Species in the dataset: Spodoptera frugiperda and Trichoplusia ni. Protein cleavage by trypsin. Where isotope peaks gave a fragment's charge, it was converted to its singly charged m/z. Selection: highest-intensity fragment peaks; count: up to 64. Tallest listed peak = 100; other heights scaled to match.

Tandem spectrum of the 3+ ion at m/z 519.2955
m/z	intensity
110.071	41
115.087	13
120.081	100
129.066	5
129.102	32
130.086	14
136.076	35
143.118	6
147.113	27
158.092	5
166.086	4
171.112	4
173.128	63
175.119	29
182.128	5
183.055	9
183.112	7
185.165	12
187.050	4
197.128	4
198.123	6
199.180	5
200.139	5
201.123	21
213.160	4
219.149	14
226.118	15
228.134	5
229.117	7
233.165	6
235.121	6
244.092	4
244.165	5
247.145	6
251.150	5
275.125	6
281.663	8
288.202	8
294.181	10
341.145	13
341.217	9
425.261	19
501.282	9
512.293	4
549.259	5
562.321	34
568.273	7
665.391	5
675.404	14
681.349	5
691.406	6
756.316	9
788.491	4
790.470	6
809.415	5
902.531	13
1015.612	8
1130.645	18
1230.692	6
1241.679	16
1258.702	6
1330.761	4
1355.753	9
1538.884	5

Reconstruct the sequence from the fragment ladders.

Precursor: m/z 519.2955; charge: 3+; neutral mass: 1554.865 Da.

Stepping through the y ions from the C-terminus, beginning from water plus a proton (19.018):
y1 175.119: +156.101 = R
y2 288.202: +113.083 = L/I
y3 425.261: +137.059 = H
y4 562.321: +137.060 = H
y5 675.404: +113.083 = L/I
y6 788.491: +113.087 = L/I
y7 902.531: +114.040 = N
y8 1015.612: +113.081 = L/I
y9 1130.645: +115.033 = D
y10 1258.702: +128.057 = Q
y11 1355.753: +97.051 = P
Last y -> MH+ (whole peptide): 200.12 = a gap (could be L/I + S, or T + V, in either order)

What the steps support is <200.12>PQDLNLLHHLR; they leave the rest open. Mass does not tell L from I, so L stands for either.

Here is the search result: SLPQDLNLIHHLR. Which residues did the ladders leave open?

SL weighs 200.116, for the gap of 200.12.
Its calculated mass is 1554.863 Da, and the precursor gives 1554.865.

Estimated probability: 0.99
Assigned peaks: imm(H) = 110.071, y1-NH3 = 158.092, a2 = 173.128, y1 = 175.119, b2-H2O = 183.112, internal-PQ-CO = 198.123, internal-LN-CO = 200.139, b2 = 201.123, internal-PQ = 226.118, internal-LN = 228.134, internal-DL = 229.117, internal-QD = 244.092, internal-IH = 251.150, internal-HH = 275.125, y4++ = 281.663, y2 = 288.202, internal-PQD = 341.145, internal-LNL = 341.217, y3 = 425.261, y4 = 562.321, internal-PQDLN = 568.273, y5 = 675.404, y6 = 788.491, y7 = 902.531, y8 = 1015.612, y9 = 1130.645, y10-NH3 = 1241.679, y10 = 1258.702, y11 = 1355.753